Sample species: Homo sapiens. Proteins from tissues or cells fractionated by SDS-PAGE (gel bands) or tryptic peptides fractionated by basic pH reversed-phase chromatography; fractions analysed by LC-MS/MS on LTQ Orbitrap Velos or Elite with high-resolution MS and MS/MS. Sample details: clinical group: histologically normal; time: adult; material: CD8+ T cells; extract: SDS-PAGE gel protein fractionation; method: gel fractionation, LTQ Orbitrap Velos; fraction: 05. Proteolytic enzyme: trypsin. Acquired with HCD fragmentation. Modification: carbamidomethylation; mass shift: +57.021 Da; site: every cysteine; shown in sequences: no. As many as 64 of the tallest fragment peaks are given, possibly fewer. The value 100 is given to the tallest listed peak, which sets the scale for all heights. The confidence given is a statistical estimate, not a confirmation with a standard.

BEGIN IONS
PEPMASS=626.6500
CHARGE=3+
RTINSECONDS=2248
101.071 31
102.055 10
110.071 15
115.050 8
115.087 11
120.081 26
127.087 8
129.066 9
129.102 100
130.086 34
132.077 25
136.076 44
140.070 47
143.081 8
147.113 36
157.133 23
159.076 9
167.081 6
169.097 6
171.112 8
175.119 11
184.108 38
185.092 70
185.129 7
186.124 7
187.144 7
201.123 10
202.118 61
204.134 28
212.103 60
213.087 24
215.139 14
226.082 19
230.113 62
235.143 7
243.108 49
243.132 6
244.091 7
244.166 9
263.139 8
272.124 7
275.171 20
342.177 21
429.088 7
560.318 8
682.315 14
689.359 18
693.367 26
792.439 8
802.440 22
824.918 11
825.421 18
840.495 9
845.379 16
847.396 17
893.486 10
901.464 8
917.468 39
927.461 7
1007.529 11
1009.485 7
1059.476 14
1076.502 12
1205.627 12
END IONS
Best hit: QTPSREYVDLEREAGK
How sure: 99%
PTMs: none | Calculated mass: 1876.9279 Da | Cleavages seen: 8 of 15 | Order not fixed by the main ion series: Q1-T2, P3-V8, R12-E13
Peaks accounted for: y1-H2O at 129.102 | internal PS at 185.092 | b2 at 230.113 | a2 at 202.118 | b2-H2O at 212.103 | imm. Y at 136.076 | y8 at 917.468 | y1 at 147.113 | y1-NH3 at 130.086 | a1 at 101.071 | y2 at 204.134 | b2-NH3 at 213.087 | y7 at 802.440 | y3 at 275.171 | y14++ M+1 at 825.421 | y6 at 689.359 | b7-NH3 at 845.379 | internal LE-CO at 215.139 | b6-NH3 at 682.315 | b9-NH3 at 1059.476 | b9 at 1076.502 | y14++ at 824.918 | imm. E at 102.055 | internal AG at 129.066 | internal YV at 263.139 | y5 at 560.318 | y2-H2O at 186.124 | internal YV-CO at 235.143 | internal PS-H2O at 167.081 | internal LE at 243.132